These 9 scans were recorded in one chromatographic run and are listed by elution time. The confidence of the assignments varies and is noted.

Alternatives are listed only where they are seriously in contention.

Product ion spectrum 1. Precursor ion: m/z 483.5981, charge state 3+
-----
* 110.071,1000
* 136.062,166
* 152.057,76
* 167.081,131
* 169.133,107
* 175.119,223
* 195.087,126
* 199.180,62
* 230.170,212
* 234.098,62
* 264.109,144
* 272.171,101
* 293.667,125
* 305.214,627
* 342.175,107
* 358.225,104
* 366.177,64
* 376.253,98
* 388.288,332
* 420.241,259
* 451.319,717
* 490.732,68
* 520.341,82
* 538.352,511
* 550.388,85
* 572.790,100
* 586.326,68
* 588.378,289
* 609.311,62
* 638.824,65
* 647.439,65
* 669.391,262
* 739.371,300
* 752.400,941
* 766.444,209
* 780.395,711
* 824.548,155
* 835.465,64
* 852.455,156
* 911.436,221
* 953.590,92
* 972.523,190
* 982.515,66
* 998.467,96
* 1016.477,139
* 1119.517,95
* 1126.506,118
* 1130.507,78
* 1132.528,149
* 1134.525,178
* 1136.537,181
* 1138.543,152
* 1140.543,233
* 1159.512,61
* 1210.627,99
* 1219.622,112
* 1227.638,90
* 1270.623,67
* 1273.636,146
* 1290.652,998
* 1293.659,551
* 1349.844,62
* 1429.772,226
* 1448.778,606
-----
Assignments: 451.319 -> y1, 538.352 -> y2, 669.391 -> y3, 766.444 -> y4, 835.465 -> y5, 972.523 -> y6, 420.241 -> b1, 342.175 -> b4²⁺, 780.395 -> b5, 911.436 -> b6, 998.467 -> b7, 520.341 -> y2-H2O, 490.732 -> b7-H2O²⁺, 586.326 -> a3, 752.400 -> a5, 1448.778 -> parent, 264.109 -> internal GHS(-h2o), 110.071 -> imm(H), 305.214 -> tag ion
Ranked matches:
1) (tmtpro)-DGHS(-h2o)PMSK(tmtpro) (confidence 90%)
Calculated mass: 1447.7739 Da; Error: -1.0 ppm; Precursor neutral mass: 1447.772 Da; Stretches of unproven order: none

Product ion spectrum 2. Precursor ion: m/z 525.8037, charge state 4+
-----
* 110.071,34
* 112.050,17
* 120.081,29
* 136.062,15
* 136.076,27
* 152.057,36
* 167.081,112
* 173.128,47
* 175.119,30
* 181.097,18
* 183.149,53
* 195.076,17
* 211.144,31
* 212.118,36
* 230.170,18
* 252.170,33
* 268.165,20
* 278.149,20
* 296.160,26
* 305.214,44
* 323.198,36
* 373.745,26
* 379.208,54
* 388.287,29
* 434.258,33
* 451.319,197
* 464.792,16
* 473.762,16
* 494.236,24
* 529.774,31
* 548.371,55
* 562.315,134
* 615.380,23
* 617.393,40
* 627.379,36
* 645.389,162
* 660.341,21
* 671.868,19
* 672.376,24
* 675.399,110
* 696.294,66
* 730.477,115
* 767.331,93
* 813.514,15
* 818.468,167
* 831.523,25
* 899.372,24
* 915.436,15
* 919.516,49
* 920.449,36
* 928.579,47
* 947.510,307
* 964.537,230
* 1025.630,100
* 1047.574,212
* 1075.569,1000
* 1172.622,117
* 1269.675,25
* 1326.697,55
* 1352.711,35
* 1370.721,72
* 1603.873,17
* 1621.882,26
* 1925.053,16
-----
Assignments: 451.319 -> y1, 548.371 -> y2, 617.393 -> y3, 730.477 -> y4, 831.523 -> y5, 928.579 -> y6, 464.792 -> y6²⁺, 1025.630 -> y7, 818.468 -> b4, 947.510 -> b5, 1075.569 -> b6, 1172.622 -> b7, 1269.675 -> b8, 1370.721 -> b9, 813.514 -> y5-H2O, 1621.882 -> y12-H2O, 529.774 -> b6-NH3²⁺, 1352.711 -> b9-H2O, 919.516 -> a5, 1047.574 -> a6, 167.081 -> internal S(-h2o)P, 278.149 -> internal PPT-H2O, 296.160 -> internal PPT, 305.214 -> tag ion
Ranked matches:
1) (tmtpro)-RLEDEQPPTLS(-h2o)PK(tmtpro) (confidence 90%)
Calculated mass: 2099.1872 Da; Error: -0.7 ppm; Precursor neutral mass: 2099.186 Da; Stretches of unproven order: R1-D4

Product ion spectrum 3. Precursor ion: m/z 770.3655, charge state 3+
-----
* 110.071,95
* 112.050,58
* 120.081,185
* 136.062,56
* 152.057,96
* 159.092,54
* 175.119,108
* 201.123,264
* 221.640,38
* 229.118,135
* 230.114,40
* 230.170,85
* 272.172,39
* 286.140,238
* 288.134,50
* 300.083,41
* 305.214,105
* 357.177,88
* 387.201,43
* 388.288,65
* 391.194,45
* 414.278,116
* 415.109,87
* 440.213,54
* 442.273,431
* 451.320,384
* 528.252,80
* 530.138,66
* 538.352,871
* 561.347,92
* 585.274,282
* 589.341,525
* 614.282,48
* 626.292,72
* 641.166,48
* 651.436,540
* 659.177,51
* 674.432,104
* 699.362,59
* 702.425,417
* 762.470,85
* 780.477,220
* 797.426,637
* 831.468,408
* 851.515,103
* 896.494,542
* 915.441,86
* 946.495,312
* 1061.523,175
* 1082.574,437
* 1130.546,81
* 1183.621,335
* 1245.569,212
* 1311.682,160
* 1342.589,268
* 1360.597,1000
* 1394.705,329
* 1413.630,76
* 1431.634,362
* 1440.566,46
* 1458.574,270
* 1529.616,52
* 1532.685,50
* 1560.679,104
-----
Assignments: 451.320 -> y1, 538.352 -> y2, 651.436 -> y3, 780.477 -> y4, 851.515 -> y5, 442.273 -> b1, 221.640 -> b1²⁺, 589.341 -> b2, 702.425 -> b3, 831.468 -> b4, 946.495 -> b5, 1061.523 -> b6, 1458.574 -> b9, 1529.616 -> b10, 762.470 -> y4-H2O, 1130.546 -> b7-H3PO4, 1245.569 -> b8-H3PO4, 1360.597 -> b9-H3PO4, 1440.566 -> b9-H2O, 1431.634 -> b10-H3PO4, 1560.679 -> b11-H3PO4, 414.278 -> a1, 561.347 -> a2, 674.432 -> a3, 201.123 -> internal LS, 110.071 -> imm(H), 120.081 -> imm(F), 305.214 -> tag ion
Ranked matches:
1) (tmtpro)-HFLEDN(deam)S(ph)DDAELSK(tmtpro) (confidence 90%)
Calculated mass: 2308.0757 Da; Error: -0.5 ppm; Precursor neutral mass: 2308.075 Da; Stretches of unproven order: S7-D9

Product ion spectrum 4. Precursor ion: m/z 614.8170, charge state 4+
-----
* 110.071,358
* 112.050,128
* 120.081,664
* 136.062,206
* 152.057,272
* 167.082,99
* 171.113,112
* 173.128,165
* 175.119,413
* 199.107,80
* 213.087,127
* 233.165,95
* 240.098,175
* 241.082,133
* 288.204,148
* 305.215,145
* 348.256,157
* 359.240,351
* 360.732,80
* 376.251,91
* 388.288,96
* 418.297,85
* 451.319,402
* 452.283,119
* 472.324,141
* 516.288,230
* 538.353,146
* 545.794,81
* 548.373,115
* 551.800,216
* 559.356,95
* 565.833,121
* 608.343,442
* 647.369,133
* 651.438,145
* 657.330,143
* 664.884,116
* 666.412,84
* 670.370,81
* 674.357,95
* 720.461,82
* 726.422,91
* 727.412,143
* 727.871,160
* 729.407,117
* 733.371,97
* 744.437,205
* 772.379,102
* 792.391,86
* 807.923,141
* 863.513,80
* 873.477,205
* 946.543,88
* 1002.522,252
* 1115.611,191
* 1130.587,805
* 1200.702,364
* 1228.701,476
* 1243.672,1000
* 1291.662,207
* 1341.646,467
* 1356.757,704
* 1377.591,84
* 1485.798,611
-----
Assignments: 175.119 -> y1, 288.204 -> y2, 359.240 -> y3, 472.324 -> y4, 559.356 -> y5, 744.437 -> y7, 873.477 -> y8, 1002.522 -> y9, 1115.611 -> y10, 1228.701 -> y11, 376.251 -> b1, 1341.646 -> b9, 727.871 -> b10²⁺, 792.391 -> b11²⁺, 726.422 -> y7-H2O, 727.412 -> y7-NH3, 1130.587 -> b8-H3PO4, 1243.672 -> b9-H3PO4, 1356.757 -> b10-H3PO4, 1485.798 -> b11-H3PO4, 807.923 -> b12-H3PO4²⁺, 348.256 -> a1, 305.215 -> tag ion
Ranked matches:
1) (tmtpro)-AQS(ph)ASRENLLEEQGSIALR (confidence 85%)
2) (tmtpro)-AQSAS(ph)RENLLEEQGSIALR (confidence 15%)
The site of the modification is ambiguous.
Calculated mass: 2455.2393 Da; Error: -0.2 ppm; Precursor neutral mass: 2455.239 Da; Stretches of unproven order: Q2-N8, Q13-G14

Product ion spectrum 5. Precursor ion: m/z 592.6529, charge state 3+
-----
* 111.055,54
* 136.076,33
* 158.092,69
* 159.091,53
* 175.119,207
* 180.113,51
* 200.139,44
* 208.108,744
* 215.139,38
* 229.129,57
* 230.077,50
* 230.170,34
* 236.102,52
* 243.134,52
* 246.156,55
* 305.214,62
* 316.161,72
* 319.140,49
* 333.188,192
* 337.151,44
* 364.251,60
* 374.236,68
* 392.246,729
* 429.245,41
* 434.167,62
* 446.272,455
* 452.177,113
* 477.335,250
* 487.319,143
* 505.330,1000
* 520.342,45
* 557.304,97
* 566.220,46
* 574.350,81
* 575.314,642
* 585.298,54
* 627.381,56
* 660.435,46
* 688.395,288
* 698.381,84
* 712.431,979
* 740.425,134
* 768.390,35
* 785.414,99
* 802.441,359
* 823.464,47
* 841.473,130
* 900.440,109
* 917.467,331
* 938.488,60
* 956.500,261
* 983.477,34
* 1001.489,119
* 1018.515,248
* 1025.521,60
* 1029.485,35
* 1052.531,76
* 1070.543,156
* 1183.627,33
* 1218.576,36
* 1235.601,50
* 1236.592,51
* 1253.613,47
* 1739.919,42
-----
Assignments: 175.119 -> y1, 246.156 -> y2, 333.188 -> y3, 446.272 -> y4, 575.314 -> y5, 688.395 -> y6, 802.441 -> y7, 917.467 -> y8, 1018.515 -> y9, 392.246 -> b1, 505.330 -> b2, 574.350 -> b3, 158.092 -> y1-NH3, 229.129 -> y2-NH3, 316.161 -> y3-NH3, 429.245 -> y4-NH3, 557.304 -> y5-H2O, 785.414 -> y7-NH3, 900.440 -> y8-NH3, 1001.489 -> y9-NH3, 1253.613 -> y12-H2O, 487.319 -> b2-H2O, 740.425 -> b5-H2O, 841.473 -> b6-H2O, 956.500 -> b7-H2O, 1070.543 -> b8-H2O, 1183.627 -> b9-H2O, 364.251 -> a1, 477.335 -> a2, 215.139 -> internal LE-CO, 230.077 -> internal DN, 243.134 -> internal LE, 305.214 -> tag ion
Ranked matches:
1) (tmtpro)-SLS(-h2o)SPTDNLELSAR (confidence 65%)
2) (tmtpro)-SLSS(-h2o)PTDNLELSAR (confidence 25%)
The site of the modification is ambiguous.
Precursor neutral mass: 1774.937 Da

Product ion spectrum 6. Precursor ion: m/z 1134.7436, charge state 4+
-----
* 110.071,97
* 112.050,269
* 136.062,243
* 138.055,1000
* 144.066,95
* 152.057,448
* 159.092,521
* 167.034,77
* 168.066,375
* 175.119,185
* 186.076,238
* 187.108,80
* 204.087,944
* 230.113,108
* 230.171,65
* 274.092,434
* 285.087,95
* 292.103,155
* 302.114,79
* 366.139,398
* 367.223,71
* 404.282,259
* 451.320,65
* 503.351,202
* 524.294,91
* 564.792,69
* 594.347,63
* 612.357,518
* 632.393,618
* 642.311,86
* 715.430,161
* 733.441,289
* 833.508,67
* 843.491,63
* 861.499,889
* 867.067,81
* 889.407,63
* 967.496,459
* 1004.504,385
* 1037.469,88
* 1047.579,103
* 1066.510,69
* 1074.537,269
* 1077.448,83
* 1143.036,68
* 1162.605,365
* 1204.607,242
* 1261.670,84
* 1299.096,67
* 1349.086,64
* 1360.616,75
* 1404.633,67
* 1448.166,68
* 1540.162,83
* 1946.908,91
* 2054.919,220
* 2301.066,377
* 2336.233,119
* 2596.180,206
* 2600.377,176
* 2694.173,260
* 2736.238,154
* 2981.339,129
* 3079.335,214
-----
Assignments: 175.119 -> y1, 612.357 -> y5, 967.496 -> y8, 404.282 -> b1, 503.351 -> b2, 632.393 -> b3, 733.441 -> b4, 861.499 -> b5, 1047.579 -> b6, 1162.605 -> b7, 1261.670 -> b8, 594.347 -> y5-H2O, 1204.607 -> y11-H3PO4, 1946.908 -> y17-H3PO4, 2301.066 -> y20-H3PO4, 2694.173 -> y23-H3PO4, 715.430 -> b4-H2O, 843.491 -> b5-H2O, 833.508 -> a5, 187.108 -> internal VS, 230.113 -> internal TQ, 302.114 -> internal WD, 159.092 -> imm(W)
Ranked matches:
1) (tmtpro)-VVETQWDVSSAAS(ph)PES(ph)PQEC(cam)ARPEEPAS(ph)PEEPPSRR (confidence 55%)
2) (tmtpro)-VVETQWDVSS(ph)AASPES(ph)PQEC(cam)ARPEEPAS(ph)PEEPPSRR (confidence 15%)
3) (tmtpro)-VVETQWDVS(ph)SAASPES(ph)PQEC(cam)ARPEEPAS(ph)PEEPPSRR (confidence 15%)
4) none of these (confidence 15%)
The site of the modification is ambiguous.
Precursor neutral mass: 4534.945 Da

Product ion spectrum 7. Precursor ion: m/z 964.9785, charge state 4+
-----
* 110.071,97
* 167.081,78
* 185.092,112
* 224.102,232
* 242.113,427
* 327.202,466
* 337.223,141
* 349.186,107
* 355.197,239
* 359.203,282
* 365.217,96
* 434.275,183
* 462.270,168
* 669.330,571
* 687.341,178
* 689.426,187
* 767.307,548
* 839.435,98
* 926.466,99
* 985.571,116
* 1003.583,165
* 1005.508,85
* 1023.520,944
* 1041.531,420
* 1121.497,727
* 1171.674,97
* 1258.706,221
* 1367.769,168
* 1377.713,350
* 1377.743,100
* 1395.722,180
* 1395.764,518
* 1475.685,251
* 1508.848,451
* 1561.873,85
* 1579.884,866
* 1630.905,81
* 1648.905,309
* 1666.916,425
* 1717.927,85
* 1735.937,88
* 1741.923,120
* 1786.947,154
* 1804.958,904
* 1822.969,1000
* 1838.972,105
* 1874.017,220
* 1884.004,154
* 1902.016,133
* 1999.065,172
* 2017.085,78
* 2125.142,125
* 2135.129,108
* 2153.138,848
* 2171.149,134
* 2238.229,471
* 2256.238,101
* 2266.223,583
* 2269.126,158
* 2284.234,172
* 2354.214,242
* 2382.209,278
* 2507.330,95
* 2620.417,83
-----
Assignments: 359.203 -> y3, 767.307 -> y7, 1121.497 -> y11, 1475.685 -> y15, 689.426 -> b3, 2269.126 -> b19, 2382.209 -> b20, 669.330 -> y7-H3PO4, 839.435 -> y9-H3PO4, 926.466 -> y10-H3PO4, 1023.520 -> y11-H3PO4, 1377.713 -> y15-H3PO4, 1741.923 -> y19-H3PO4, 1838.972 -> y20-H3PO4, 985.571 -> b6-H3PO4, 1377.743 -> b10-H3PO4, 1561.873 -> b12-H3PO4, 1648.905 -> b13-H3PO4, 1735.937 -> b14-H3PO4, 1822.969 -> b15-H3PO4, 2017.085 -> b17-H3PO4, 2171.149 -> b19-H3PO4, 2284.234 -> b20-H3PO4, 2354.214 -> a20, 224.102 -> internal PSG-H2O, 242.113 -> internal PSG, 349.186 -> internal PPPG, 355.197 -> internal GLPS, 365.217 -> internal PPGL, 462.270 -> internal PPPGL, 110.071 -> imm(H)
Ranked matches:
1) (tmtpro)-RLN(deam)NLS(ph)PASHLASSSPPPGLPSGLPSGLPS(ph)GSPSR (confidence 90%)
Calculated mass: 3855.8882 Da; Error: -0.9 ppm; Precursor neutral mass: 3855.885 Da; Stretches of unproven order: R1-N3, N4-G19, P21-L24, P25-L28, P29-S32, P33-R35

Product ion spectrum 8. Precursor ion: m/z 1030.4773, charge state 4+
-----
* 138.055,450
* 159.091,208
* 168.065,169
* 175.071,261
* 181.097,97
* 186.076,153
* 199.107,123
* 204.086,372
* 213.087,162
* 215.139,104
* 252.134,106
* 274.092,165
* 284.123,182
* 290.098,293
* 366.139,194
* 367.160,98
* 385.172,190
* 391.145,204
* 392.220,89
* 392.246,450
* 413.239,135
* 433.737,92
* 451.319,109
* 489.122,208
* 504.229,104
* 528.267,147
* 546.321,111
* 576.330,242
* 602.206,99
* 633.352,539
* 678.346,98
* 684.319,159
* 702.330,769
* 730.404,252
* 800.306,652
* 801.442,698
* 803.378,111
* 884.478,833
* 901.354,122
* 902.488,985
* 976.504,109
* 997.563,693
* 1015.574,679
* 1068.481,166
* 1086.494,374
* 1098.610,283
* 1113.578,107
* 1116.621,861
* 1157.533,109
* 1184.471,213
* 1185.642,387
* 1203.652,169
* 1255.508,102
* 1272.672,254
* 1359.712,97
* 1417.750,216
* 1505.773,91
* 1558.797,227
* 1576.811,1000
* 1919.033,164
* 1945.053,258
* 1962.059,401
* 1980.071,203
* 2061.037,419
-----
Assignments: 489.122 -> y4, 602.206 -> y5, 800.306 -> y7, 901.354 -> y8, 1184.471 -> y11, 1255.508 -> y12, 392.246 -> b1, 576.330 -> b3, 633.352 -> b4, 730.404 -> b5, 801.442 -> b6, 902.488 -> b7, 1015.574 -> b8, 1116.621 -> b9, 1203.652 -> b10, 1505.773 -> b13, 1576.811 -> b14, 175.071 -> y2-H3PO4, 290.098 -> y3-H3PO4, 391.145 -> y4-H3PO4, 504.229 -> y5-H3PO4, 702.330 -> y7-H3PO4, 803.378 -> y8-H3PO4, 1086.494 -> y11-H3PO4, 1157.533 -> y12-H3PO4, 884.478 -> b7-H2O, 997.563 -> b8-H2O, 1098.610 -> b9-H2O, 1185.642 -> b10-H2O, 1272.672 -> b11-H2O, 1359.712 -> b12-H2O, 1558.797 -> b14-H2O, 181.097 -> internal TP-H2O, 199.107 -> internal TP, 213.087 -> internal PD, 215.139 -> internal TL, 284.123 -> internal APD, 385.172 -> internal PDAT, 413.239 -> internal TPTL, 528.267 -> internal PTLTN(deam), 159.091 -> imm(W)
Ranked matches:
1) (tmtpro)-SPSGPATLTSSSQALTETQTGQDWQAPDATPTLTN(deam)S(ph)S (confidence 90%)
Calculated mass: 4117.8813 Da; Error: -0.3 ppm; Precursor neutral mass: 4117.880 Da; Stretches of unproven order: P2-S3, S11-Q13, L15-Q25, P27-A29, P31-T32, T34-S37

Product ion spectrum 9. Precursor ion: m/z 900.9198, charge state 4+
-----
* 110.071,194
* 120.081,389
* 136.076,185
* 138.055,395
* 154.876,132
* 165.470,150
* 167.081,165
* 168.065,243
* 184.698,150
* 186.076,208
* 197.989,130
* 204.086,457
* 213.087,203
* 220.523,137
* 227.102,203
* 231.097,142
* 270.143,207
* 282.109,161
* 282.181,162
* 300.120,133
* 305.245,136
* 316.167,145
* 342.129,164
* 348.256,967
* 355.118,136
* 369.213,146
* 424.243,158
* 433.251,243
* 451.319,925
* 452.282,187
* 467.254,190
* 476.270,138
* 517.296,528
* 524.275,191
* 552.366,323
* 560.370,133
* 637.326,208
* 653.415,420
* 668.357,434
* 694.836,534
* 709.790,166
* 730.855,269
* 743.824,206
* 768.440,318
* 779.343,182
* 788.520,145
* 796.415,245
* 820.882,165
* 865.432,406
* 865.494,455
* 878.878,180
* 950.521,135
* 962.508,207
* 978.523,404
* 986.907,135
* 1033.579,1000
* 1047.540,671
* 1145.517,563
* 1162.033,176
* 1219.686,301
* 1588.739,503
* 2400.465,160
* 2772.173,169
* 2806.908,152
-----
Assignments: 451.319 -> y1, 552.366 -> y2, 653.415 -> y3, 768.440 -> y4, 865.494 -> y5, 433.251 -> y5²⁺, 452.282 -> b1, 668.357 -> b3, 796.415 -> b4, 424.243 -> y5-H2O²⁺, 1033.579 -> y7-H3PO4, 517.296 -> y7-H3PO4²⁺, 1219.686 -> y9-H3PO4, 865.432 -> b5-H3PO4, 978.523 -> b6-H3PO4, 1145.517 -> b7-H3PO4, 213.087 -> internal PD, 227.102 -> internal PE, 342.129 -> internal PED, 120.081 -> imm(F)
Ranked matches:
1) (tmtpro)-FTDQS(ph)LS(ph)PEDAESLSVLSVVS(ph)PDTTK(tmtpro) (confidence 99%)
Calculated mass: 3599.6471 Da; Error: +0.8 ppm; Precursor neutral mass: 3599.650 Da; Stretches of unproven order: T2-D3, S5-S21

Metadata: The sample was prepared from Rattus norvegicus. The sample: material: hippocampus; time: young adult (8 weeks old at start); extract: phosphopeptide enrichment; tmt mix: ethanol gavage and water gavage rats; fraction: 10. Digestion protease: trypsin. MS instrument: Q Exactive HF.